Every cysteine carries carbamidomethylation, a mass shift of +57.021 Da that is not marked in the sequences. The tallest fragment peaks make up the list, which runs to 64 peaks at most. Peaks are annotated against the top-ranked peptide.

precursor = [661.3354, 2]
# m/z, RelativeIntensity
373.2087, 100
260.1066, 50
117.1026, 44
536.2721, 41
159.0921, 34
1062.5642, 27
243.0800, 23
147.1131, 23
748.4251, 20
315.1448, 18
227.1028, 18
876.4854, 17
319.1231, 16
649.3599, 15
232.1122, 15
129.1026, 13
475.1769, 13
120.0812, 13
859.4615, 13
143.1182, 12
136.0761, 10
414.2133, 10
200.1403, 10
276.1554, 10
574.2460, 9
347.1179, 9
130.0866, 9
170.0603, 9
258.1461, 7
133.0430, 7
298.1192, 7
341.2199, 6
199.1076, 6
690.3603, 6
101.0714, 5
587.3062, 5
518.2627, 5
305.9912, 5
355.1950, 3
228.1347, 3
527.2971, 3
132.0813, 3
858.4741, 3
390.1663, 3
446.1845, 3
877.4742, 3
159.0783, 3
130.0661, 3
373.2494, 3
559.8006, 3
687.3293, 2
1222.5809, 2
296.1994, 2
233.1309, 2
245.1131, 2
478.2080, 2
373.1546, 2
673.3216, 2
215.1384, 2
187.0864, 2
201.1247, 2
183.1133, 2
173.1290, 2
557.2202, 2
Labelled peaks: 147.1131 (y1); 276.1554 (y2); 373.2087 (y3); 536.2721 (y4); 649.3599 (y5); 748.4251 (y6); 876.4854 (y7); 1062.5642 (y8); 260.1066 (b2); 446.1845 (b3); 574.2460 (b4); 673.3216 (b5); 129.1026 (y1-H2O); 130.0866 (y1-NH3); 258.1461 (y2-H2O); 355.1950 (y3-H2O); 518.2627 (y4-H2O); 858.4741 (y7-H2O); 859.4615 (y7-NH3); 557.2202 (b4-NH3); 232.1122 (a2); 199.1076 (int. PE-CO); 200.1403 (int. QV-CO); 227.1028 (int. PE); 228.1347 (int. QV); 315.1448 (int. WQ); 319.1231 (int. CW-CO); 341.2199 (int. QVL); 347.1179 (int. CW); 390.1663 (int. YPE); 414.2133 (int. WQV); 475.1769 (int. CWQ); 527.2971 (int. WQVL); 101.0714 (imm. Q); 133.0430 (imm. C(cam)); 136.0761 (imm. Y); 159.0921 (imm. W)
Best candidate: VCWQVLYPEK (near certain)
Modifications: only the fixed ones | Precursor error: +2.0 ppm | Backbone bonds with an ion: 8 of 9

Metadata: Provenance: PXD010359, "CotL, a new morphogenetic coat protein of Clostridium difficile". The sample under study is from Clostridioides difficile 630. The protease here was trypsin. MS instrument: Q Exactive HF | fragmentation: HCD.